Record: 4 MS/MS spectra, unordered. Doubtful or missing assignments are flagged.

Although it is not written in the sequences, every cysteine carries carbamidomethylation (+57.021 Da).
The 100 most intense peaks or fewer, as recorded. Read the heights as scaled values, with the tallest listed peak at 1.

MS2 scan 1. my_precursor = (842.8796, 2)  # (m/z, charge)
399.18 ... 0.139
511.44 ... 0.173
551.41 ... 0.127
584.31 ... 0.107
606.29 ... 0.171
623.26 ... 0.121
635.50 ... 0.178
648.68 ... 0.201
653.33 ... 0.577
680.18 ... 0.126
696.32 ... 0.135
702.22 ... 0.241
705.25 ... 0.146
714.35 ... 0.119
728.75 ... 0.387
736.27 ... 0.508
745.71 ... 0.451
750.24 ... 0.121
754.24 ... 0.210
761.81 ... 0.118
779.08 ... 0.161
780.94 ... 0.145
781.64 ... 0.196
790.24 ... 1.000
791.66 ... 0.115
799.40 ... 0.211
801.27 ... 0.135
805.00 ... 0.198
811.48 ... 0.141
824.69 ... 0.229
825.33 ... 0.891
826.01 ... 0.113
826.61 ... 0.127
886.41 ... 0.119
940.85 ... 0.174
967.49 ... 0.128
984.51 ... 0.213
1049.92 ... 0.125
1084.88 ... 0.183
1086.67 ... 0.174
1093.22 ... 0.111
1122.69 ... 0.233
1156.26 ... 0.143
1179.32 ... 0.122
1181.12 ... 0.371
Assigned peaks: nothing assigned
ID: unknown
Observed mass: 1683.745 Da

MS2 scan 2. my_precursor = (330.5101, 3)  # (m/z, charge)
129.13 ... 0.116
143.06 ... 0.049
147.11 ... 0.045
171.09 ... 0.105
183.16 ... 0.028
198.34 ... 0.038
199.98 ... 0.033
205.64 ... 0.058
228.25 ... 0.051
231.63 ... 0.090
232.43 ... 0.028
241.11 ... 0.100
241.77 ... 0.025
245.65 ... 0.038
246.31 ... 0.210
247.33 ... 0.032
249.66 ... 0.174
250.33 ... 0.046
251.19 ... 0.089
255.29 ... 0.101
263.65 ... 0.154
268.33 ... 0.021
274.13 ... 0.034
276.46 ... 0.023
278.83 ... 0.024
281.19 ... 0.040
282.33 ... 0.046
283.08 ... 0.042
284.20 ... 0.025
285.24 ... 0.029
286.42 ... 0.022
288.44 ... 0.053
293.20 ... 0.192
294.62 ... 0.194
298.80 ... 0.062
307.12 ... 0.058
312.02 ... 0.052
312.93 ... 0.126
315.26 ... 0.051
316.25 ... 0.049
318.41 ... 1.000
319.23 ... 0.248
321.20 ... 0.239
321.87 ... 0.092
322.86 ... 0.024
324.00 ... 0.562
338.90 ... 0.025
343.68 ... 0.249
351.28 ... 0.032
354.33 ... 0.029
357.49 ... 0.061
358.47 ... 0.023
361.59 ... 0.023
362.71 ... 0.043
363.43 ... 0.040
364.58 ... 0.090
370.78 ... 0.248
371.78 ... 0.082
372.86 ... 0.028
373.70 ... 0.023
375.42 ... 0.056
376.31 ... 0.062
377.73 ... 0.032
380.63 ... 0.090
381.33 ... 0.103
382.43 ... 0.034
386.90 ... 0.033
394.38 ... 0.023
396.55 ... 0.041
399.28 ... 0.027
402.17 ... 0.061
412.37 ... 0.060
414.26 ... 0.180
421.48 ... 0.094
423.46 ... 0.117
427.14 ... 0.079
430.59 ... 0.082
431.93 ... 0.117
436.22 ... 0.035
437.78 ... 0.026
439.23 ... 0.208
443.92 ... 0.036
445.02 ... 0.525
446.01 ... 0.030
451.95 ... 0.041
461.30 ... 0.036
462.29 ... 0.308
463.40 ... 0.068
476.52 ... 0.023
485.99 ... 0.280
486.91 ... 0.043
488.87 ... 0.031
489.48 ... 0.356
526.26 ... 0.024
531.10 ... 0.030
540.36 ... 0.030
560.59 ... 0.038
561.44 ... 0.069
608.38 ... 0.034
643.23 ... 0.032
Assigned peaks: nothing assigned
ID: none found
Observed mass: 988.508 Da

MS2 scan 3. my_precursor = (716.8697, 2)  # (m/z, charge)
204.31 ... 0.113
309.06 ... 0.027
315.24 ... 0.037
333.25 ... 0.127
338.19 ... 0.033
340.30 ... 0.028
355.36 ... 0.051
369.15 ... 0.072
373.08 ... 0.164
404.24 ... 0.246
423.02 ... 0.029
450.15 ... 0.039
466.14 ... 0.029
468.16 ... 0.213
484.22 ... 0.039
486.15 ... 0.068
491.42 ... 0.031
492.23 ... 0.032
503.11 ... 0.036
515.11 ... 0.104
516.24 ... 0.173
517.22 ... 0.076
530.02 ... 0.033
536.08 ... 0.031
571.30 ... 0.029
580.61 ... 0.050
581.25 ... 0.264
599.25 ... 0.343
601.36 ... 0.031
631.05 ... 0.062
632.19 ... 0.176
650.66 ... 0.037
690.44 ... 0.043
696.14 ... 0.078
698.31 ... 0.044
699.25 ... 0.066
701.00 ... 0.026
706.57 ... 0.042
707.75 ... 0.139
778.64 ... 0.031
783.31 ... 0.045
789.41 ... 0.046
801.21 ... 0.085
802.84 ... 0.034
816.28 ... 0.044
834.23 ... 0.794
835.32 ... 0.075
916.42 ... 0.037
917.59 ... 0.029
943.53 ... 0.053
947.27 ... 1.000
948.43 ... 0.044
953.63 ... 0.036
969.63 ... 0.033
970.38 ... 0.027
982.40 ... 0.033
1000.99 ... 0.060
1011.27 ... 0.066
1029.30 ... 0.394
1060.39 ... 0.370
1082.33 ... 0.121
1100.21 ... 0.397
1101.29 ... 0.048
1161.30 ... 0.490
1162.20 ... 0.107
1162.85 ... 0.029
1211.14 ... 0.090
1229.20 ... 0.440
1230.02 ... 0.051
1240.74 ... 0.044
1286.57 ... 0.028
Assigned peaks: nothing assigned
ID: none found
Observed mass: 1431.725 Da

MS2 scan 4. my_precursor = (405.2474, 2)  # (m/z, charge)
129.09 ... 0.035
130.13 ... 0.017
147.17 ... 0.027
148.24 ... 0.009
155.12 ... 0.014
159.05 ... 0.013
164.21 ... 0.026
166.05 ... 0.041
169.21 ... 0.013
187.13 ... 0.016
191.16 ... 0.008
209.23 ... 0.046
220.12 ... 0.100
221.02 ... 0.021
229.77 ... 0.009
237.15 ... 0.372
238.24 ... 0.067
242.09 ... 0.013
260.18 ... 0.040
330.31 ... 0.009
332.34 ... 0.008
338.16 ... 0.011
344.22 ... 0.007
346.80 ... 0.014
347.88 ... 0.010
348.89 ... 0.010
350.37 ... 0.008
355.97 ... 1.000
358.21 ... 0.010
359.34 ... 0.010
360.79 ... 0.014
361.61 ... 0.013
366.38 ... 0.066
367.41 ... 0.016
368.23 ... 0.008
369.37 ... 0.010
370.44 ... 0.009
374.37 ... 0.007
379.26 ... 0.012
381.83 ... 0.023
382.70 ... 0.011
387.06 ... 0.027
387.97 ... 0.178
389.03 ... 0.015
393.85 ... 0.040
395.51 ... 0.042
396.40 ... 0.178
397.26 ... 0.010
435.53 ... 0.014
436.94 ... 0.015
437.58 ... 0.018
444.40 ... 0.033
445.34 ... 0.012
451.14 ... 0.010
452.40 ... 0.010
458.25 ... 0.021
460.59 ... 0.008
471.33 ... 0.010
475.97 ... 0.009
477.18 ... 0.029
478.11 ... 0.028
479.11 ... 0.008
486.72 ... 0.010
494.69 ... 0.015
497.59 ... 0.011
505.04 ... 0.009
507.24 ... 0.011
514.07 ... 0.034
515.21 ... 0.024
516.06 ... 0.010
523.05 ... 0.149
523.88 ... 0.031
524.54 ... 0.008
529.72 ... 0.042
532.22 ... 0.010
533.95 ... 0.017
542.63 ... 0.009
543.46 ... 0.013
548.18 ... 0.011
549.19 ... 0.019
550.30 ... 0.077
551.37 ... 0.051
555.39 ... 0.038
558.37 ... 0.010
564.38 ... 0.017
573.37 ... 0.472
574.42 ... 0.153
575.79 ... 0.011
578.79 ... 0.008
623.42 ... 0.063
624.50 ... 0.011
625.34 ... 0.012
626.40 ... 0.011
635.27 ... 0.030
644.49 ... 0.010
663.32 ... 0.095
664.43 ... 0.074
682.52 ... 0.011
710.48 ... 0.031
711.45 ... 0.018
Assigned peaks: 147.17 y1, 260.18 y2, 444.40 y4, 573.37 y5, 710.48 y6, 355.97 y6^2, 237.15 b2, 550.30 b5, 663.32 b6, 129.09 y1-H2O, 555.39 y5-H2O, 220.12 b2-NH3, 209.23 a2, 396.40 parent-H2O^2, 445.34 y4 13C, 574.42 y5 13C, 711.45 y6 13C
ID: VHEAIIK
Chance of being right: 85%
Matched intensity: 60%; Cleavages seen: 5 of 6; Observed mass: 808.480 Da; Residues whose order the peaks leave open: A4-I5

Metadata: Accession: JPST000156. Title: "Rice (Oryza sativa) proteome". The sample was prepared from Oryza sativa. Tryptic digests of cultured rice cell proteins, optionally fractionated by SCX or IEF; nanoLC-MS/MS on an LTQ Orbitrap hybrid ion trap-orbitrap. Peptides were generated by digestion with trypsin. The spectra were recorded on LTQ Orbitrap. Fragments were measured at unit resolution, so match them within 0.5 m/z.